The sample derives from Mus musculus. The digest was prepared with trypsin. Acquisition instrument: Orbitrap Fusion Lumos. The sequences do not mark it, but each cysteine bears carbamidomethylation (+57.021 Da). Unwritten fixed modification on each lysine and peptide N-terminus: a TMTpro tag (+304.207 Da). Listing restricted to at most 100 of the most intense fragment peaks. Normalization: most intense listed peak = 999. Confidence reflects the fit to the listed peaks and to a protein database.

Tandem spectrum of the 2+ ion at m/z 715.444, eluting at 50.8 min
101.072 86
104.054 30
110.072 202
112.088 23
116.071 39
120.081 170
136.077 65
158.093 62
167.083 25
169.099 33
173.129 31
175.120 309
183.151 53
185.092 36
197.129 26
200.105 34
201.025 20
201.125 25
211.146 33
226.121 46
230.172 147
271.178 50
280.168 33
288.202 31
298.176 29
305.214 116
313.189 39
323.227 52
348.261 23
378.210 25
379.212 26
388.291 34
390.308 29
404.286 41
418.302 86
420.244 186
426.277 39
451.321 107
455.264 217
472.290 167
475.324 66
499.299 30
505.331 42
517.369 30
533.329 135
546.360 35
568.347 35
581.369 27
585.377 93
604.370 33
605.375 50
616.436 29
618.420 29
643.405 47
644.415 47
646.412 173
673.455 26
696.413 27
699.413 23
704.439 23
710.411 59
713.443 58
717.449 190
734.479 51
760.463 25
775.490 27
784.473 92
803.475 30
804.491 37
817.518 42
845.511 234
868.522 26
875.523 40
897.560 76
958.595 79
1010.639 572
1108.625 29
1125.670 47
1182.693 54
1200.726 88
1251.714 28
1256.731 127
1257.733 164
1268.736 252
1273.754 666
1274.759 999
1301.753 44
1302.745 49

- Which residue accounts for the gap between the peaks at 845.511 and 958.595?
  Subtraction gives 113.084, which matches the residue mass of leucine or isoleucine (L/I) (113.084).

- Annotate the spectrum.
  y9 1010.639, y1 175.120, b5 845.511, y4-NH3 455.264, b4 717.449, b1 420.244, b3 646.412, y4 472.290, b2 533.329, intact tag 305.214, y5 585.377, y7 784.473, Imm-Q 101.072, b6 958.595, y8 897.560, y1-NH3 158.093, y6 713.443, y2-NH3 271.178, b8-NH3 1125.670, a2 505.331, a5 817.518, LAQ internal 313.189, LLAQ internal 426.277, y5-NH3 568.347, LPS-H2O internal 280.168, y2 288.202, LPS internal 298.176, a3 618.420, y6-NH3 696.413, Imm-R-NH3 112.088

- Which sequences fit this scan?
  DLLAQLPSLR - 0.99

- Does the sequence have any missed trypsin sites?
  The peptide contains none.

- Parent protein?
  Trophoblast glycoprotein (Tpbg, Q9Z0L0), residues 234 to 243.